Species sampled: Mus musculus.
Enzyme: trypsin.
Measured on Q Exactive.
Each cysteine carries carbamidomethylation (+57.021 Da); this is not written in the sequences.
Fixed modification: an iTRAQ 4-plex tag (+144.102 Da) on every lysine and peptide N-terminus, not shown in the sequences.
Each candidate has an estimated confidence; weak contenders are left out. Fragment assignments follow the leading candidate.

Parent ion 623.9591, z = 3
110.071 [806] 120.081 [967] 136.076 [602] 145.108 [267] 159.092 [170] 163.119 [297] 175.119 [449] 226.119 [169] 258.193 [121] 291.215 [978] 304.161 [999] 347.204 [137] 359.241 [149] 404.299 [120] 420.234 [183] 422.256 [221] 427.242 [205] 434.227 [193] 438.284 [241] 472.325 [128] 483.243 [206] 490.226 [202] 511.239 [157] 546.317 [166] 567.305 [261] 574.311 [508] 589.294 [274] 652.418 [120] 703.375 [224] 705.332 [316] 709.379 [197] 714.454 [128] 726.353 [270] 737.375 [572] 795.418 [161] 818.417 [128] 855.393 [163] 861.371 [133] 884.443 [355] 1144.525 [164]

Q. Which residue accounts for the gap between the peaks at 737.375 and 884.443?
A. The step is 147.068; phenylalanine (F) has residue mass 147.068 and matches it.

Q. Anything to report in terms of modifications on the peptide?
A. No modification to report.

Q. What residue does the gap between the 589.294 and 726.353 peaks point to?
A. Gap: 137.059 | Match: histidine (H) | Residue mass: 137.059

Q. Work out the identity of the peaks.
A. [(304.161, "y2"), (120.081, "immonium F"), (110.071, "immonium H"), (136.076, "immonium Y"), (737.375, "b6"), (574.311, "b5"), (175.119, "y1"), (884.443, "b7"), (589.294, "y5"), (726.353, "y6"), (145.108, "whole tag"), (427.242, "b4"), (490.226, "y4"), (709.379, "a6"), (546.317, "a5"), (1144.525, "b9"), (855.393, "y7")]

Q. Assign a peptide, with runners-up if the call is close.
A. {"PGGAFYFMEHVADER": "secure"}